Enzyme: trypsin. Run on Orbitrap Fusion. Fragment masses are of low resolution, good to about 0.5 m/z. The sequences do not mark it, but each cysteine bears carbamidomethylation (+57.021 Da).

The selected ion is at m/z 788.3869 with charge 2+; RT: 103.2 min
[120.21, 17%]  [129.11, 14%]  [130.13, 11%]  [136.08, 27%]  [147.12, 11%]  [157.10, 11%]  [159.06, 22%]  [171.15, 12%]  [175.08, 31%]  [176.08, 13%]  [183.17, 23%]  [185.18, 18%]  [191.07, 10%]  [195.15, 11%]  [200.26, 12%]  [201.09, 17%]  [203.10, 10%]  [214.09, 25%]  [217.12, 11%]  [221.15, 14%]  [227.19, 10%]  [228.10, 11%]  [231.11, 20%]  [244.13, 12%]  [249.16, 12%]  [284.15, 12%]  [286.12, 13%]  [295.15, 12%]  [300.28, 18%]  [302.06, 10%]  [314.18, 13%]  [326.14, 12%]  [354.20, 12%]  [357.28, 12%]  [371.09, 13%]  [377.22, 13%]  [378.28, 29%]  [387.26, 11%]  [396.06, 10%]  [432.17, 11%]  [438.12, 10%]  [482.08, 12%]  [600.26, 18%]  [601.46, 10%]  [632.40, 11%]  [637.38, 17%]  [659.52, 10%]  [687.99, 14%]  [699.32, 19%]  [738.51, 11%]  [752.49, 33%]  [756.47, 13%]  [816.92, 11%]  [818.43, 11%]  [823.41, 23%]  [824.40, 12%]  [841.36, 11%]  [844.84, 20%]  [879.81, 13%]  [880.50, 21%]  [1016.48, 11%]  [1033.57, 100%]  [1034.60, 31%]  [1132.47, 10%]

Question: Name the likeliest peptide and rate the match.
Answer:
1. FTFM(+15.99)PIGELWYR - 0.99

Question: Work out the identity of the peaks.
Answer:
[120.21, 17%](unknown)  [129.11, 14%](unknown)  [130.13, 11%](unknown)  [136.08, 27%](Y immonium)  [147.12, 11%](unknown)  [157.10, 11%](y1-H2O)  [159.06, 22%](W immonium)  [171.15, 12%](unknown)  [175.08, 31%](y1)  [176.08, 13%](unknown)  [183.17, 23%](unknown)  [185.18, 18%](unknown)  [191.07, 10%](unknown)  [195.15, 11%](unknown)  [200.26, 12%](unknown)  [201.09, 17%](unknown)  [203.10, 10%](unknown)  [214.09, 25%](unknown)  [217.12, 11%](unknown)  [221.15, 14%](a2)  [227.19, 10%](unknown)  [228.10, 11%](unknown)  [231.11, 20%](b2-H2O)  [244.13, 12%](unknown)  [249.16, 12%](b2)  [284.15, 12%](unknown)  [286.12, 13%](unknown)  [295.15, 12%](unknown)  [300.28, 18%](unknown)  [302.06, 10%](unknown)  [314.18, 13%](unknown)  [326.14, 12%](unknown)  [354.20, 12%](unknown)  [357.28, 12%](unknown)  [371.09, 13%](unknown)  [377.22, 13%](unknown)  [378.28, 29%](b3-H2O)  [387.26, 11%](unknown)  [396.06, 10%](b3)  [432.17, 11%](unknown)  [438.12, 10%](unknown)  [482.08, 12%](unknown)  [600.26, 18%](unknown)  [601.46, 10%](unknown)  [632.40, 11%](unknown)  [637.38, 17%](y4)  [659.52, 10%](unknown)  [687.99, 14%](unknown)  [699.32, 19%](unknown)  [738.51, 11%](unknown)  [752.49, 33%](unknown)  [756.47, 13%](unknown)  [816.92, 11%](unknown)  [818.43, 11%](unknown)  [823.41, 23%](y6)  [824.40, 12%](y6 iso1)  [841.36, 11%](unknown)  [844.84, 20%](unknown)  [879.81, 13%](unknown)  [880.50, 21%](unknown)  [1016.48, 11%](y8-NH3)  [1033.57, 100%](y8)  [1034.60, 31%](y8 iso1)  [1132.47, 10%](unknown)

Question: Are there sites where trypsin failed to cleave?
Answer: None present.